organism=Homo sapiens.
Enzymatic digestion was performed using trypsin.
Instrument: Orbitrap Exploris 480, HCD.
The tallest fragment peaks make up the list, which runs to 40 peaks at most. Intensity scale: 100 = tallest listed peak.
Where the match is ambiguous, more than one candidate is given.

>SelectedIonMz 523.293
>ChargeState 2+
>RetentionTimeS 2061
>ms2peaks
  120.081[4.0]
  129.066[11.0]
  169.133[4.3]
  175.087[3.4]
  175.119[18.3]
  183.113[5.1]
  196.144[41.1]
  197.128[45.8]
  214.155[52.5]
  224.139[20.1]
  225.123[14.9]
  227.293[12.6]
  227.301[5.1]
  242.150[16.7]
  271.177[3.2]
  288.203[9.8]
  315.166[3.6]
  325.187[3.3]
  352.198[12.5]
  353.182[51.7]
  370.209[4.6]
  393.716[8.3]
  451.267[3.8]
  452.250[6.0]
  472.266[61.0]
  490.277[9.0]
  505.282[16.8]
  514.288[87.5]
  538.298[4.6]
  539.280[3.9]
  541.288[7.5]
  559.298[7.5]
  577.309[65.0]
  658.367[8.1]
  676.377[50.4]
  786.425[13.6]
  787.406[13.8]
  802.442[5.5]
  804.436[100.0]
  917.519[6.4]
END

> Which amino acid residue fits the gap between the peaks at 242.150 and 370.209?
The gap is 128.059, which matches glutamine (Q), residue mass 128.059.

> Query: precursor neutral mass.
1044.571 Da [(m/z − 1.00728) × 2].

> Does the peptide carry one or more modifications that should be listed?
Yes: oxidation on W6.

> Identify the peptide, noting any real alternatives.
QIQVSW[Oxidation]LR
Chance of being right: 0.90
Not ruled out: none in contention

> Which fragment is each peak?
175.12 y1
214.16 a2
224.14 b2-H2O
225.12 b2-NH3
242.15 b2
271.18 y2-NH3
288.20 y2
315.17 internal-QVS
352.20 b3-H2O
353.18 b3-NH3
370.21 b3
393.72 y6-H2O^2
451.27 b4-H2O
452.25 b4-NH3
472.27 y3-H2O
490.28 y3
514.29 precursor-H2O^2
538.30 b5-H2O
539.28 b5-NH3
559.30 y4-H2O
577.31 y4
658.37 y5-H2O
676.38 y5
786.43 y6-H2O
787.41 y6-NH3
804.44 y6
917.52 y7